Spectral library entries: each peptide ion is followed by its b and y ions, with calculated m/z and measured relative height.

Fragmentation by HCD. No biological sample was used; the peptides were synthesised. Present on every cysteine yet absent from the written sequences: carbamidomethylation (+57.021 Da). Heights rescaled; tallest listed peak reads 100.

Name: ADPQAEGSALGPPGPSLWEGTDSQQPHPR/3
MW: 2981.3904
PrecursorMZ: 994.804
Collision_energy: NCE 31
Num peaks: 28
175.119 8 y1
272.172 26 y2
409.231 4 y3
412.183 4 b4
483.220 14 b5
506.283 32 y4
612.262 10 b6
634.342 8 y5
756.316 7 b8
827.353 9 b9
849.433 21 y7
867.913 4 y15++
896.424 5 y16++
940.437 6 b10
944.950 13 y17++
964.460 11 y8
993.477 100 y18++
997.458 6 b11
1021.988 32 y19++
1078.530 6 y20++
1122.529 30 y10
1250.596 4 y24++
1251.571 22 y11
1286.115 4 y25++
1437.651 18 y12
1550.735 4 y13
1734.819 5 y15
1888.894 9 y17

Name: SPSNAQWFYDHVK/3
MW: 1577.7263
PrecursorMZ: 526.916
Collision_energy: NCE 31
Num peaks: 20
147.113 47 y1
185.092 25 b2
246.181 14 y2
272.124 4 b3
331.169 9 y5++
383.240 25 y3
386.167 16 b4
404.703 13 y6++
457.204 23 b5
497.743 6 y7++
498.267 28 y4
585.263 36 b6
597.291 4 y9++
661.330 100 y5
667.283 5 b11++
697.828 16 y11++
746.354 7 y12++
771.342 12 b7
808.399 68 y6
994.478 31 y7

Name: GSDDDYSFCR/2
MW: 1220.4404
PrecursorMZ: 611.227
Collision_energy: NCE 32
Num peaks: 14
145.061 14 b2
175.119 21 y1
260.088 7 b3
335.150 17 y2
366.660 1 y5++
375.115 7 b4
482.218 29 y3
490.142 5 b5
569.250 100 y4
653.205 1 b6
732.313 69 y5
847.340 42 y6
962.367 32 y7
1077.394 26 y8

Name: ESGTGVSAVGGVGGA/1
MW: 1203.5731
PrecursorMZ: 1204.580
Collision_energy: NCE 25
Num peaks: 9
516.278 55 y7
587.315 30 y8
674.347 65 y9
689.310 30 b8
788.378 100 b9
902.421 48 b11
1001.490 88 b12
1058.511 32 b13
1115.533 28 b14

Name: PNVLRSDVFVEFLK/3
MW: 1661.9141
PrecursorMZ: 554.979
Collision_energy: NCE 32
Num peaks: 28
147.113 39 y1
204.136 2 y3++
212.103 42 b2
260.197 20 y2
290.682 3 b5++
311.171 11 b3
318.192 3 y5++
391.711 33 b7++
407.265 19 y3
424.255 2 b4
441.246 12 b8++
514.780 14 b9++
536.308 19 y4
564.314 10 b10++
620.340 8 y10++
628.835 22 b11++
635.376 22 y5
676.882 29 y11++
702.370 2 b12++
726.417 44 y12++
782.445 25 y6
783.438 100 y13++
881.484 15 b8
996.540 2 y8
1028.552 5 b9
1127.621 2 b10
1256.663 6 b11
1403.732 2 b12

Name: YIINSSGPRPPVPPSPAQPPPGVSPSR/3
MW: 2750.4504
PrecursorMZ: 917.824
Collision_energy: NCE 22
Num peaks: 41
175.119 1 y1
277.155 17 b2
359.204 1 y3
390.239 5 b3
398.719 4 y8++
446.236 3 y4
447.246 51 y9++
504.282 5 b4
543.291 1 b10++
591.314 5 b5
595.320 19 y12++
641.351 5 b12++
678.346 3 b6
689.878 4 b13++
699.378 4 y7
735.367 5 b7
735.889 100 y15++
738.404 2 b14++
781.920 4 b15++
796.431 9 y8
865.965 2 b17++
882.476 8 y18++
893.484 52 y9
929.994 21 b18++
978.521 4 b19++
988.521 4 b9
1009.053 9 y20++
1021.543 3 y10
1037.563 13 y21++
1081.079 12 y22++
1085.574 3 b10
1124.595 11 y23++
1181.617 15 y24++
1182.627 10 b11
1189.632 6 y12
1238.159 8 y25++
1281.695 34 b12
1373.717 3 y14
1470.770 3 y15
1562.833 4 b15
1858.981 4 b18

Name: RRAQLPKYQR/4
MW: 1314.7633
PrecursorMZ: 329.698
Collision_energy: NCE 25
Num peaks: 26
157.108 2 b2++
175.119 15 y1
192.627 1 b3++
231.134 1 y5+++
233.624 16 y3++
256.656 36 b4++
284.184 6 b7+++
297.672 1 y4++
303.178 49 y2
313.198 89 b5++
338.538 13 b8+++
346.198 16 y5++
361.725 23 b6++
381.224 2 b9+++
384.247 3 b3
387.228 8 y9+++
402.740 2 y6++
425.772 81 b7++
466.241 100 y3
466.769 1 y7++
502.288 1 y8++
507.304 1 b8++
512.305 2 b4
594.336 11 y4
625.389 2 b5
691.389 5 y5

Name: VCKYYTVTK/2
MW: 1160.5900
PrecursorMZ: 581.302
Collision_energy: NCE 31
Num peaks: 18
147.113 16 y1
248.160 32 y2
260.106 40 b2
347.229 7 y3
388.201 4 b3
448.277 13 y4
451.753 14 y7++
508.250 1 b8++
531.768 100 y8++
551.265 9 b4
611.340 25 y5
714.328 3 b5
774.403 64 y6
815.376 8 b6
902.498 77 y7
914.444 4 b7
1015.492 2 b8
1062.529 16 y8

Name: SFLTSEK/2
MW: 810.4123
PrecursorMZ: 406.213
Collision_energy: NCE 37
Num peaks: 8
147.113 76 y1
235.108 39 b2
276.155 44 y2
363.187 100 y3
449.239 1 b4
464.235 99 y4
577.319 76 y5
724.388 3 y6

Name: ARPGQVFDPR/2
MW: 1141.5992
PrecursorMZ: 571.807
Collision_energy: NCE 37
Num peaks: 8
175.119 18 y1
228.146 3 b2
272.172 100 y2
510.278 1 b5
609.347 1 b6
756.415 1 b7
871.442 51 b8
915.468 1 y8